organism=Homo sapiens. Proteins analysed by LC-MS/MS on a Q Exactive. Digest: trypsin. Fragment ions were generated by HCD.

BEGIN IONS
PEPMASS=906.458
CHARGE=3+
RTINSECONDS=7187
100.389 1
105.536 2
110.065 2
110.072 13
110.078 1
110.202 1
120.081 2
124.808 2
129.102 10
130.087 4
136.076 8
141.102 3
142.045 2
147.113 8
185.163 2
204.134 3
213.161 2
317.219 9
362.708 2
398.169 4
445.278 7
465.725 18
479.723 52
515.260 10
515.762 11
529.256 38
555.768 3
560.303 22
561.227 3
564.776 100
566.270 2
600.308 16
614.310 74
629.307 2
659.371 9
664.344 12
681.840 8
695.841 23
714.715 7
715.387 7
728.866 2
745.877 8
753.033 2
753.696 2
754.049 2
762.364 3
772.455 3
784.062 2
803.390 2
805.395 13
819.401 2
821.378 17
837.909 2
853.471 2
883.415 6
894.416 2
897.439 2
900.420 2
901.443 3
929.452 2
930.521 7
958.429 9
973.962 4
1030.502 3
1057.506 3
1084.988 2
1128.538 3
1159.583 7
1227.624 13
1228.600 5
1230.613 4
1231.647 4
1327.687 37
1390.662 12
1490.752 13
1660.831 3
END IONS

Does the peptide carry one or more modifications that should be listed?
Yes, it is modified: deamidation on N21.

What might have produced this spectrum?
IRYESGDHVAVYPANDSALVN[+0.9840]QLGK (confidence 95%)

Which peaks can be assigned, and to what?
110.07 is imm. H; 129.10 is y1-H2O; 130.09 is y1-NH3; 136.08 is imm. Y; 147.11 is y1; 185.16 is internal LV-CO; 204.13 is y2; 213.16 is internal LV; 317.22 is y3; 398.17 is internal PAND; 445.28 is y4; 479.72 is b8^2; 529.26 is b9^2; 555.77 is b10-H2O^2; 560.30 is y5; 564.78 is b10^2; 614.31 is b11^2; 659.37 is y6; 664.34 is y13^2; 695.84 is b12^2; 745.88 is y14^2; 772.46 is y7; 821.38 is b7; 894.42 is b16^2; 930.52 is y9; 958.43 is b8; 1057.51 is b9; 1128.54 is b10; 1159.58 is y11; 1227.62 is b11; 1230.61 is y12; 1327.69 is y13; 1390.66 is b12; 1490.75 is y14; 1660.83 is y16